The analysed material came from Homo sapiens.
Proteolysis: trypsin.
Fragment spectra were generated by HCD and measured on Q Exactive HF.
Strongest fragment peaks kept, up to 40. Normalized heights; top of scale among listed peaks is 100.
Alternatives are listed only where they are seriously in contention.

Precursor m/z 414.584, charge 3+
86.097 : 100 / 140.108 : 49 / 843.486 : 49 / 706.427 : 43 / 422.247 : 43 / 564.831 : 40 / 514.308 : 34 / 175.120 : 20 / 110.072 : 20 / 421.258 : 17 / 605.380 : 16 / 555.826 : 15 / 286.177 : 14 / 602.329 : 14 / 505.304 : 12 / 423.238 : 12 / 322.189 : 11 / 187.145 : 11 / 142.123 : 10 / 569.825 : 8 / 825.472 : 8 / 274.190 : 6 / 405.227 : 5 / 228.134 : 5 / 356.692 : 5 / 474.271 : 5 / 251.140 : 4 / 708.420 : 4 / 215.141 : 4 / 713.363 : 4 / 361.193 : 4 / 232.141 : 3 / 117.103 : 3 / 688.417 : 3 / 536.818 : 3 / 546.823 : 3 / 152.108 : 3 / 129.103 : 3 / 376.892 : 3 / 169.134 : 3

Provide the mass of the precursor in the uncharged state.
Take the m/z, subtract 1.00728, multiply what remains by 3, and you get 1240.730 Da.

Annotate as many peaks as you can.
mz,ion
175.12,y1
274.19,y2
421.26,y3
605.38,y4
706.43,y5
843.49,y6
422.25,y6++
514.31,y7++
564.83,y8++
376.89,y8+++
215.14,b2
688.42,y5-H2O
825.47,y6-H2O
505.30,y7-H2O++
555.83,y8-H2O++
187.15,a2
286.18,internal-TK(+56.03)
322.19,internal-K(+56.03)H
405.23,internal-TK(+56.03)H-H2O
423.24,internal-TK(+56.03)H
86.10,imm L/I
110.07,imm H

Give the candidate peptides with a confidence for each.
LTK(+56.03)HTK(+56.03)FVR, probability 0.90